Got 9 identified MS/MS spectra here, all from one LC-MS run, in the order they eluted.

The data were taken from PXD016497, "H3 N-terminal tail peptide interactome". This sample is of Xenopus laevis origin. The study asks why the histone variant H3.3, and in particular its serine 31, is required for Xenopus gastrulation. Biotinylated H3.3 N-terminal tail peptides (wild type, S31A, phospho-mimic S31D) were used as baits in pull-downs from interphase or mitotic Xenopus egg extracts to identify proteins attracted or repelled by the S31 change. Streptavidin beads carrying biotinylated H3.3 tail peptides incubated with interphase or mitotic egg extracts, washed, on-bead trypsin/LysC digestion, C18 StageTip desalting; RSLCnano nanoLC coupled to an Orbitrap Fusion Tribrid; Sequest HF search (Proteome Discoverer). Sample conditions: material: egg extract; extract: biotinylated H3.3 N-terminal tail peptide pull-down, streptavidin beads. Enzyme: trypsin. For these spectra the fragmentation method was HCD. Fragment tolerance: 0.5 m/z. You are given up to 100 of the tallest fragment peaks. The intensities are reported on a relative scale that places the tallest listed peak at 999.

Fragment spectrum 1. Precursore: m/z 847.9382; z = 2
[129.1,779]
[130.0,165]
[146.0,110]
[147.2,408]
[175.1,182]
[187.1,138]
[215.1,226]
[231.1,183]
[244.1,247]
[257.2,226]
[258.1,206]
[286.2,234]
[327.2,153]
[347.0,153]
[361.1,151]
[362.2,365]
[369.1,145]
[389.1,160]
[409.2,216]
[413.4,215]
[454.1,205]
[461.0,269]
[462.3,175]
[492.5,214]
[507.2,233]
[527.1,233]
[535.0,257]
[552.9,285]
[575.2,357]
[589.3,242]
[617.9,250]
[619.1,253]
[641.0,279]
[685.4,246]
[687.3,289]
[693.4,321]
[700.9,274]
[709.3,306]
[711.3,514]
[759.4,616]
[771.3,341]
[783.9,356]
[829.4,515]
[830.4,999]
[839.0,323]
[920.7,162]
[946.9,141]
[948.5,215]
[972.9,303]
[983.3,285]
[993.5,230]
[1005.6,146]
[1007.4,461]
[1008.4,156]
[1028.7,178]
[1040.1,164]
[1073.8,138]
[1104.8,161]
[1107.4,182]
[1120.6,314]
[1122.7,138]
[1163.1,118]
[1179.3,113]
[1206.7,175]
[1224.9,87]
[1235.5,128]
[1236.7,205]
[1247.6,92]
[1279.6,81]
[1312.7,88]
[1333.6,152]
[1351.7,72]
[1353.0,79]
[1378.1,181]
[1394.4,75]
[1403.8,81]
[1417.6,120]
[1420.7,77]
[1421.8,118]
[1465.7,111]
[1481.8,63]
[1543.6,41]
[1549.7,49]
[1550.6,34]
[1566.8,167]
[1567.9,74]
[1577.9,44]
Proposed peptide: KTDGSVNAYAINVSQK
Reliability: very high, 98%
Modified residues: none
Theoretical neutral mass: 1693.8635 Da
Mass error: -1.0 ppm
Cleavages seen: 12 of 15
Protein: U4/U6.U5 small nuclear ribonucleoprotein 27 kDa protein (snrnp27, Q6GLZ8)
Order not shown by the fragments: D3-S5, A8-Y9
Fragment matches:
- 147.2: y1
- 362.2: y3
- 575.2: y5
- 759.4: y7
- 993.5: y9
- 1107.4: y10
- 1206.7: y11
- 1465.7: y14
- 1566.8: y15
- 783.9: y15^2
- 1007.4: b10
- 1120.6: b11
- 617.9: b12^2
- 1333.6: b13
- 1420.7: b14
- 129.1: y1-H2O
- 257.2: y2-H2O
- 1549.7: y15-NH3
- 327.2: b3-H2O
- 685.4: b7-NH3
- 461.0: y4 or a5
- 839.0: precursor-H2O^2
- 1008.4: b10 13C
- 1550.6: y15-NH3 13C
- 1567.9: y15 13C

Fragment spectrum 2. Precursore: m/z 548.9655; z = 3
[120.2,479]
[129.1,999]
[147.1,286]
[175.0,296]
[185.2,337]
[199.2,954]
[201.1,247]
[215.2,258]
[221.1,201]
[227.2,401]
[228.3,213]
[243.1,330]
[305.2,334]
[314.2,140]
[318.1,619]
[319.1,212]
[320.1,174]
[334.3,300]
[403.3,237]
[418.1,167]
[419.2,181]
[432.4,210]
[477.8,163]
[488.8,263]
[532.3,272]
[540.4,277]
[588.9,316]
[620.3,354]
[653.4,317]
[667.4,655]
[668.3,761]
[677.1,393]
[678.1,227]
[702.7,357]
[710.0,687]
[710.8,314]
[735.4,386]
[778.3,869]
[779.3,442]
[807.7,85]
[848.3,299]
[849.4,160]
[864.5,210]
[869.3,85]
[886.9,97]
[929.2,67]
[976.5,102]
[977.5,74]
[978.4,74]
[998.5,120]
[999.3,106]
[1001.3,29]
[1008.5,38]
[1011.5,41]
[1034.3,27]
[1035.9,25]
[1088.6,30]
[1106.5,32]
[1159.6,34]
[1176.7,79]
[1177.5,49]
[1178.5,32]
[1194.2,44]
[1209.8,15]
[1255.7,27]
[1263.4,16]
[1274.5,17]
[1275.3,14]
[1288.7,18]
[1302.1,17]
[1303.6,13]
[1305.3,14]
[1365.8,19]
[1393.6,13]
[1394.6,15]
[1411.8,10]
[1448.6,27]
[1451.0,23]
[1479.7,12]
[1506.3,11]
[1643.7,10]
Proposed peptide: IILEAEKIDGGSSQGK
Reliability: very high, 99%
Modified residues: none
Theoretical neutral mass: 1643.8730 Da
Mass error: +1.0 ppm
Cleavages seen: 10 of 15
Protein: GTP-binding protein Rheb (rheb.L, Q7ZYE5)
Order not shown by the fragments: G10-S12, S13-G15
Fragment matches:
- 147.1: y1
- 419.2: y4
- 620.3: y7
- 735.4: y8
- 848.3: y9
- 976.5: y10
- 488.8: y10^2
- 1176.7: y12
- 588.9: y12^2
- 653.4: y13^2
- 710.0: y14^2
- 227.2: b2
- 540.4: b5
- 129.1: y1-H2O
- 314.2: y3-H2O
- 1088.6: y11-NH3
- 1159.6: y12-NH3
- 1008.5: b9-NH3
- 199.2: a2
- 849.4: y9 13C
- 977.5: y10 13C
- 1177.5: y12 13C

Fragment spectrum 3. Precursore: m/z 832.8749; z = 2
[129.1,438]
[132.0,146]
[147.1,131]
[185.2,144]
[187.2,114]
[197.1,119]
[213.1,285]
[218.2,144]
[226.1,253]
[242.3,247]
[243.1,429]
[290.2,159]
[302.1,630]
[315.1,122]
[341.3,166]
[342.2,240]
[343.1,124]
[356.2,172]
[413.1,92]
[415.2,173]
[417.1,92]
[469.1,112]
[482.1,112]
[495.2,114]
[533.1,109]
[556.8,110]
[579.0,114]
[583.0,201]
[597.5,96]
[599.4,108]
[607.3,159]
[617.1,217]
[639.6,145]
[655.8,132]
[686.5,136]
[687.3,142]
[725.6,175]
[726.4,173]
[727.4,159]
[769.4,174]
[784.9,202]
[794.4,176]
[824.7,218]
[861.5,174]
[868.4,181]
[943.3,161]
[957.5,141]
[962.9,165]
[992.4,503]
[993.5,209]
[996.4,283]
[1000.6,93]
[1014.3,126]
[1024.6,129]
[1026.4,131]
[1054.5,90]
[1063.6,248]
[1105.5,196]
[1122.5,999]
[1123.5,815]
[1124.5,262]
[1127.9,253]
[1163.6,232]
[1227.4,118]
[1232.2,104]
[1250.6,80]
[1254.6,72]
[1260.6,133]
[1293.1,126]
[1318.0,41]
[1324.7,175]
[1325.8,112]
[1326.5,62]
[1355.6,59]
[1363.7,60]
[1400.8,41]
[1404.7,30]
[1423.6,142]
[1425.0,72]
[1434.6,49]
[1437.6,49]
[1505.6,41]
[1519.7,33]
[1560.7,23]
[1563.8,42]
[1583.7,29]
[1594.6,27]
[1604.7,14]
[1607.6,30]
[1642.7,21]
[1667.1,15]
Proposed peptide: SDVLQPGTEMTTDDR
Reliability: high, 90%
Modified residues: none
Theoretical neutral mass: 1663.7359 Da
Mass error: -0.4 ppm
Cleavages seen: 6 of 14
Order not shown by the fragments: S1-V3, P6-M10, D14-R15
Fragment matches:
- 290.2: y2
- 607.3: y5
- 1122.5: y10
- 1250.6: y11
- 1363.7: y12
- 302.1: b3
- 415.2: b4
- 1260.6: b12
- 1105.5: y10-NH3
- 1560.7: y14-NH3
- 185.2: b2-H2O
- 1123.5: y10 13C

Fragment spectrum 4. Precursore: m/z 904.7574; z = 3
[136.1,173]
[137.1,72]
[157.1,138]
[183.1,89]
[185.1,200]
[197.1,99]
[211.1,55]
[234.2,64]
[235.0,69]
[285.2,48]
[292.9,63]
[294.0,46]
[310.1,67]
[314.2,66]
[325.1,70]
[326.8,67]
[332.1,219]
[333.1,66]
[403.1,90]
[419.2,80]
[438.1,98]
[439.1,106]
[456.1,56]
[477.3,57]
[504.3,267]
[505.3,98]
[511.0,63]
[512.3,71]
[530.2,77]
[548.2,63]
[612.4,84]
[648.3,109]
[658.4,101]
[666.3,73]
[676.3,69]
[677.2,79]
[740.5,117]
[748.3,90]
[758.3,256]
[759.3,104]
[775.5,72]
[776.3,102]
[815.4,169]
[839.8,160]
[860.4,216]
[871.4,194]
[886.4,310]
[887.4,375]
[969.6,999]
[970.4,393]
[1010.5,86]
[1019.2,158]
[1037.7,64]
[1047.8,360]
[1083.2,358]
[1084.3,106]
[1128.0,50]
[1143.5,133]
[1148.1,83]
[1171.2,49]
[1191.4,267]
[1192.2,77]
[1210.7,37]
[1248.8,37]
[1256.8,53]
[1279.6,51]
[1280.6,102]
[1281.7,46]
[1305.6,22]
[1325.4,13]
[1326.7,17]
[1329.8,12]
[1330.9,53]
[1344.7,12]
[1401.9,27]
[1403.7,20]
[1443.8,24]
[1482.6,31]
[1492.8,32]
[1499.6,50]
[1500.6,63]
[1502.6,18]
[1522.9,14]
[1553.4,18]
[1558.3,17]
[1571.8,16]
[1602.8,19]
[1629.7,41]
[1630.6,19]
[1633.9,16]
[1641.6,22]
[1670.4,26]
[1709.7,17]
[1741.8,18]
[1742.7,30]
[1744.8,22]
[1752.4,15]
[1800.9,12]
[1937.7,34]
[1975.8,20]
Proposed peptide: AIM(ox)SEAGVPVIEGYHGDDQSDQHLK
Reliability: very high, 98%
Modified residues: oxidation on M3
Theoretical neutral mass: 2711.2497 Da
Mass error: +0.2 ppm
Cleavages seen: 11 of 24
Order not shown by the fragments: A1-I2, P9-V10, I11-E12, G13-Y14, H15-D17, D18-K25
Fragment matches:
- 1279.6: y11
- 1499.6: y13
- 1741.8: y15
- 871.4: y15^2
- 1937.7: y17
- 969.6: y17^2
- 1019.2: y18^2
- 1047.8: y19^2
- 1083.2: y20^2
- 1191.4: y22^2
- 185.1: b2
- 332.1: b3
- 419.2: b4
- 548.2: b5
- 676.3: b7
- 775.5: b8
- 1742.7: b17
- 1482.6: y13-NH3
- 314.2: b3-H2O
- 530.2: b5-H2O
- 658.4: b7-H2O
- 758.3: b8-NH3
- 157.1: a2
- 648.3: a7
- 1010.5: y18-NH3^2 or y18-H2O^2
- 136.1: Y immonium
- 759.3: b8-NH3 13C

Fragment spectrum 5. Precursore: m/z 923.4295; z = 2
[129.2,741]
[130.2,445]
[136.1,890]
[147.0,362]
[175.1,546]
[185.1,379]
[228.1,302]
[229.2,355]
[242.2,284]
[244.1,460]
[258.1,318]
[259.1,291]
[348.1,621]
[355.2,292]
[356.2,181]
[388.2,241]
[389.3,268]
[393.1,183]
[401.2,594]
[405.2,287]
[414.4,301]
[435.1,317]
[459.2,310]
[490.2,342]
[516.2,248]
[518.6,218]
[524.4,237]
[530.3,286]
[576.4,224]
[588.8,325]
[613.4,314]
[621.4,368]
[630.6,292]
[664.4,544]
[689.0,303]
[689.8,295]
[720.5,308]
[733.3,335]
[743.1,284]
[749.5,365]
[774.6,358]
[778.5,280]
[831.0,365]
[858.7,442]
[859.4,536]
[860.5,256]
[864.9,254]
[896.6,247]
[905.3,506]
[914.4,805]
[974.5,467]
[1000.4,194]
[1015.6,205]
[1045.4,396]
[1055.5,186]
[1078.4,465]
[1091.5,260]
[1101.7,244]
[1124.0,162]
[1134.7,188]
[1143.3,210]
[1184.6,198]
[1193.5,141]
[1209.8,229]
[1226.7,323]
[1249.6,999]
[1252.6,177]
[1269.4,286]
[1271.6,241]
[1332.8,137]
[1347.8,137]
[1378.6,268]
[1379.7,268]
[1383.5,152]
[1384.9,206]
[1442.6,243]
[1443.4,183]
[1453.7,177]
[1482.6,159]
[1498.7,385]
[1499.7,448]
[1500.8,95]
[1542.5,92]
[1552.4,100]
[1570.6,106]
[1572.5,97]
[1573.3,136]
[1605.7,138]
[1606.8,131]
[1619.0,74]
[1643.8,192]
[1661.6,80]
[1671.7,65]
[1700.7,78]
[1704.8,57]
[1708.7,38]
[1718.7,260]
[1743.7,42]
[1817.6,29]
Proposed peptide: (ac)-AAYGDTFESTRSIEEK
Reliability: very high, 99%
Modified residues: acetylation on the N-terminus
Theoretical neutral mass: 1844.8428 Da
Mass error: +0.9 ppm
Cleavages seen: 6 of 15
Protein: CWF19-like protein 2 (cwf19l2.L, A0A8J1M5S8)
Order not shown by the fragments: A1-A2, G4-T6, E8-E14
Fragment matches:
- 147.0: y1
- 1078.4: y9
- 613.4: y10^2
- 1498.7: y13
- 1661.6: y14
- 185.1: b2
- 348.1: b3
- 1570.6: b14
- 258.1: y2-H2O
- 1671.7: a15
- 405.2: y3 or b4
- 914.4: precursor-H2O^2
- 136.1: Y immonium
- 1499.7: y13 13C

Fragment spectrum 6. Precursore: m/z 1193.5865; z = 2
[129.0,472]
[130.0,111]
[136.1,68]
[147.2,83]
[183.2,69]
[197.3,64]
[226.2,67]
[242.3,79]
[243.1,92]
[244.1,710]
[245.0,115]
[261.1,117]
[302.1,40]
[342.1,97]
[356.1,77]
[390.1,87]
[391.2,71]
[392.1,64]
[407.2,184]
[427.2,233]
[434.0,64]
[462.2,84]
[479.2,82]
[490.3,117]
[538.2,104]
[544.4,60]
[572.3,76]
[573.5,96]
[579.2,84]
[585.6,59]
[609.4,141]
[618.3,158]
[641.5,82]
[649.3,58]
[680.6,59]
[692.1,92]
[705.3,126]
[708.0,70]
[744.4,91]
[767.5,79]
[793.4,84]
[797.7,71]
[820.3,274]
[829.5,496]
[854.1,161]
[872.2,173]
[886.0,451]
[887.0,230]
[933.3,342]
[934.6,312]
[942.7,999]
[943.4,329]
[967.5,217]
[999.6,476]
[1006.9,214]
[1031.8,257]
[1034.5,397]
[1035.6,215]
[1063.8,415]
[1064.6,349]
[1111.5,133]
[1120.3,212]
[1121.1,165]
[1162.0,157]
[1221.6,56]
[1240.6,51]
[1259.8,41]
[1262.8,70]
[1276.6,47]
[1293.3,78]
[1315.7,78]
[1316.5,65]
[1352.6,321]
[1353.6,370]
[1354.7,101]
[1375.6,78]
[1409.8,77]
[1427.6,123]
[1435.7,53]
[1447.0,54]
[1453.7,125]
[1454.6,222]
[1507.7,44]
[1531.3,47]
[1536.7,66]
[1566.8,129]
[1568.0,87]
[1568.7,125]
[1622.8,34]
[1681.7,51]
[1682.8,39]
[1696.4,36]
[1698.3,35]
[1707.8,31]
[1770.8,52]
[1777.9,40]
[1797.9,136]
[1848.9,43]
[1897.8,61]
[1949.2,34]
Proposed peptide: LKGKYDDITPEDIMSAAMYPK
Reliability: very high, 99%
Modified residues: none
Theoretical neutral mass: 2385.1596 Da
Mass error: -0.5 ppm
Cleavages seen: 14 of 20
Protein: Pyruvate carboxylase (pc.L, A0A974D4L2)
Order not shown by the fragments: L1-K2, G3-K4, Y5-D6, P10-D12, I13-M14
Fragment matches:
- 147.2: y1
- 244.1: y2
- 407.2: y3
- 538.2: y4
- 609.4: y5
- 767.5: y7
- 1352.6: y12
- 1453.7: y13
- 1566.8: y14
- 1681.7: y15
- 242.3: b2
- 427.2: b4
- 705.3: b6
- 820.3: b7
- 933.3: b8
- 1034.5: b9
- 1375.6: b12
- 854.1: b15^2
- 1777.9: b16
- 1848.9: b17
- 129.0: y1-H2O
- 226.2: y2-H2O
- 390.1: y3-NH3
- 1435.7: y13-H2O
- 572.3: b5-H2O
- 136.1: Y immonium
- 1035.6: b9 13C
- 1682.8: y15 13C

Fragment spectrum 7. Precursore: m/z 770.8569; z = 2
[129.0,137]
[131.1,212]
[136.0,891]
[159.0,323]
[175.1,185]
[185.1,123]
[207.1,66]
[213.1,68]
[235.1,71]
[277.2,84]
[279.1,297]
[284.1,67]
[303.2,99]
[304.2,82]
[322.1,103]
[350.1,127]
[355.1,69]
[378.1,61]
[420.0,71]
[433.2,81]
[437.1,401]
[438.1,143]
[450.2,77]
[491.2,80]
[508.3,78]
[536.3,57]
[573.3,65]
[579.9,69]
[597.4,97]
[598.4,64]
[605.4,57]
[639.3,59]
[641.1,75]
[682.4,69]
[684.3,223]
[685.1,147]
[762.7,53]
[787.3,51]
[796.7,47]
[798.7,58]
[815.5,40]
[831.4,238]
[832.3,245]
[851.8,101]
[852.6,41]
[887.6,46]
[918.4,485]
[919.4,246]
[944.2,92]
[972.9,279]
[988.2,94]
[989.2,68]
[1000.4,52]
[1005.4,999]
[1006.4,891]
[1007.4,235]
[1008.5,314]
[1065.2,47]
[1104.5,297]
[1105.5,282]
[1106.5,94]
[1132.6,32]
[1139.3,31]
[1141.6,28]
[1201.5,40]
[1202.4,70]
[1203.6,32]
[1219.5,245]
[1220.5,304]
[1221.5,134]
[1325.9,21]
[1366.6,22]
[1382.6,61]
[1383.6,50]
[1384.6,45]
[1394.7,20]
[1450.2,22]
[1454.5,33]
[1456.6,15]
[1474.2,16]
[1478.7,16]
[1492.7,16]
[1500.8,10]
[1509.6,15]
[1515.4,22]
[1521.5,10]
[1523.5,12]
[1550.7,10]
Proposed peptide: SAYDVSSFSFFQR
Reliability: very high, 99%
Modified residues: none
Theoretical neutral mass: 1539.6994 Da
Mass error: -0.1 ppm
Cleavages seen: 11 of 12
Order not shown by the fragments: S1-A2
Fragment matches:
- 175.1: y1
- 303.2: y2
- 450.2: y3
- 597.4: y4
- 684.3: y5
- 831.4: y6
- 918.4: y7
- 1005.4: y8
- 1104.5: y9
- 1219.5: y10
- 1382.6: y11
- 159.0: b2
- 322.1: b3
- 437.1: b4
- 536.3: b5
- 1366.6: b12
- 433.2: y3-NH3
- 1201.5: y10-H2O
- 1202.4: y10-NH3
- 1220.5: b11-H2O
- 131.1: a2
- 508.3: a5
- 136.0: Y immonium
- 438.1: b4 13C
- 919.4: y7 13C
- 1203.6: y10-NH3 13C
- 1221.5: b11-H2O 13C
- 1383.6: y11 13C

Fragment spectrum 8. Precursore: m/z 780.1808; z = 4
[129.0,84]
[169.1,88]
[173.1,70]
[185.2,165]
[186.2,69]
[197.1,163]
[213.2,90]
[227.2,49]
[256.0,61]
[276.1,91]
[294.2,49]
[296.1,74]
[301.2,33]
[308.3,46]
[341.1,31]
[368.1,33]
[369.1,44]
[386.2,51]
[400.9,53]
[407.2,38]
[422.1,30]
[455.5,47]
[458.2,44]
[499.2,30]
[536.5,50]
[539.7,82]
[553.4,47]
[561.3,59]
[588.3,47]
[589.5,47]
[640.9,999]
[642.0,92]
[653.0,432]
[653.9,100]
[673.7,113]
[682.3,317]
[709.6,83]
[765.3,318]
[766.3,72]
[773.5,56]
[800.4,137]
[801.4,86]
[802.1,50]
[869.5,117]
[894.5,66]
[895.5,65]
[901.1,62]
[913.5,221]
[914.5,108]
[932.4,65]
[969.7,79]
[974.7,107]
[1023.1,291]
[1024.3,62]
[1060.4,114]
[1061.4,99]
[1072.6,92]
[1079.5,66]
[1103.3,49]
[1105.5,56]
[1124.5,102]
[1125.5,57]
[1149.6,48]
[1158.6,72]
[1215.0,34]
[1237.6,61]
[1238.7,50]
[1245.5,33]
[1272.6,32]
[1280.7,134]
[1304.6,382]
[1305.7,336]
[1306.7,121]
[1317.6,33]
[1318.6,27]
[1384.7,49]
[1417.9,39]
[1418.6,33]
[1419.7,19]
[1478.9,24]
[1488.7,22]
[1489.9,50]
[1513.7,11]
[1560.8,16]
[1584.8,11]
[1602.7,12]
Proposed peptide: VISSRQEIFQEQLAAIPEFKELGPLFK
Reliability: very high, 99%
Modified residues: none
Theoretical neutral mass: 3116.6910 Da
Mass error: +1.0 ppm
Cleavages seen: 12 of 26
Order not shown by the fragments: V1-I2, S3-E7, Q10-E11, Q12-A14, P17-E18, F19-L22, G23-P24, F26-K27
Fragment matches:
- 294.2: y2
- 407.2: y3
- 561.3: y5
- 539.7: y9^2
- 1304.6: y11
- 653.0: y11^2
- 1417.9: y12
- 709.6: y12^2
- 1488.7: y13
- 901.1: y16^2
- 1103.3: y19^2
- 213.2: b2
- 800.4: b7
- 913.5: b8
- 1060.4: b9
- 1317.6: b11
- 129.0: y1-H2O
- 276.1: y2-H2O
- 369.1: b4-H2O
- 185.2: a2
- 801.4: b7 13C
- 1305.7: y11 13C
- 1318.6: b11 13C

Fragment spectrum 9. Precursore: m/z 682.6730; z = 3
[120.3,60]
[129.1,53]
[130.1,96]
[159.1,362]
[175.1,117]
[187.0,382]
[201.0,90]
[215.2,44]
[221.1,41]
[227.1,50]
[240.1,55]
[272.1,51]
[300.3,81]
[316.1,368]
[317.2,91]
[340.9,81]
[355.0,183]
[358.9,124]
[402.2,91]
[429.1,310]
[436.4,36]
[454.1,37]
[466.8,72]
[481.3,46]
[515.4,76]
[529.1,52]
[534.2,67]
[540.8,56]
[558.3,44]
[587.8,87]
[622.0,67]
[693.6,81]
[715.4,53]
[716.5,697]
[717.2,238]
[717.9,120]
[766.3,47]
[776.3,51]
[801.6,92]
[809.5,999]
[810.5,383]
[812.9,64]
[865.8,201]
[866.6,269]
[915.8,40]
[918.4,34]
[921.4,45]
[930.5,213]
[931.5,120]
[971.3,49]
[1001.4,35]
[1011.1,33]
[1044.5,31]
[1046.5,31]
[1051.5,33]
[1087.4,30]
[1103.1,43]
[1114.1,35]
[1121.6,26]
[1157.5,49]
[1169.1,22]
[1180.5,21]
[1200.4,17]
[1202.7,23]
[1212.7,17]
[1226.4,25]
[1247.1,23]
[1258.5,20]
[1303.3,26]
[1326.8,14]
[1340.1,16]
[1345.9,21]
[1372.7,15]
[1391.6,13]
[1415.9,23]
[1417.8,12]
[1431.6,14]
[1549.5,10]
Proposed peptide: DAELWASVLEENNPFRR
Reliability: very high, 99%
Modified residues: none
Theoretical neutral mass: 2044.9967 Da
Mass error: +0.3 ppm
Cleavages seen: 8 of 16
Order not shown by the fragments: D1-A2, A6-V8, L9-E10, N12-R16
Fragment matches:
- 175.1: y1
- 402.2: y6^2
- 466.8: y7^2
- 587.8: y9^2
- 1431.6: y12
- 716.5: y12^2
- 809.5: y13^2
- 865.8: y14^2
- 930.5: y15^2
- 187.0: b2
- 316.1: b3
- 429.1: b4
- 1157.5: y9-NH3
- 921.4: y15-H2O^2
- 159.1: W immonium